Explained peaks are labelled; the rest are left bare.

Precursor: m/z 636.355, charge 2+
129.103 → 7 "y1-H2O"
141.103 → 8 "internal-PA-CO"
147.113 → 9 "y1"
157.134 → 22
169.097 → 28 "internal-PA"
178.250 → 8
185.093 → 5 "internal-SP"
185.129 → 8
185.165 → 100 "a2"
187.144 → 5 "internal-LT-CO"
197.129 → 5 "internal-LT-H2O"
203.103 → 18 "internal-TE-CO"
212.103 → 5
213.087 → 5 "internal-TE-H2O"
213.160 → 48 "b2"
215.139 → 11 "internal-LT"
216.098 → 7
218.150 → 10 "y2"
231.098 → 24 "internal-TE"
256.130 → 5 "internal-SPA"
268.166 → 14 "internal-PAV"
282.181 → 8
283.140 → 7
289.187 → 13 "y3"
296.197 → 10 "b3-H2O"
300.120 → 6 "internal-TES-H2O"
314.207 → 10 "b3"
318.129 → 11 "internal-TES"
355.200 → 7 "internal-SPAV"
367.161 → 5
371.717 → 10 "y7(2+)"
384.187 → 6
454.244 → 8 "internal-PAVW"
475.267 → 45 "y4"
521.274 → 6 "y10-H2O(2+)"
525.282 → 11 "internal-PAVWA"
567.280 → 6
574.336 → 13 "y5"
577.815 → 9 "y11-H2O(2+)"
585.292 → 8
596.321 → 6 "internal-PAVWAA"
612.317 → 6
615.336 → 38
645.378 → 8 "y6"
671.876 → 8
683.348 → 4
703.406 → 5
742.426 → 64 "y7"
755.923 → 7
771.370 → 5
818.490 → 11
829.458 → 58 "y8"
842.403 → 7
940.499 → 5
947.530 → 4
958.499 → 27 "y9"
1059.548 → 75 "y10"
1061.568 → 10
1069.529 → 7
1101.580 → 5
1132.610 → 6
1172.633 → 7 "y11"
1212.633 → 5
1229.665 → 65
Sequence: VLTESPAVWAAK - 99%
Molecular formula: C59H94N14O17 | Calculated mass: 1270.6921 Da | Cleavages seen: 11 of 11 | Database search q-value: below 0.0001 | Source protein: Outer membrane protein-like protein (Moth_2342, Q2RG11) | Location: 189-200 | Organism: Moorella thermoacetica | Residues whose order the peaks leave open: none
Probably mixed in: AITNPAIPANEGTFRPLK [z=3] - b2 185.129, y7 818.490, y8 947.530, y10 1132.610, y11 1229.665

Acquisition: The biological material was derived from Moorella thermoacetica ATCC 39073. The protease here was trypsin. Acquired on Orbitrap Fusion Lumos with HCD.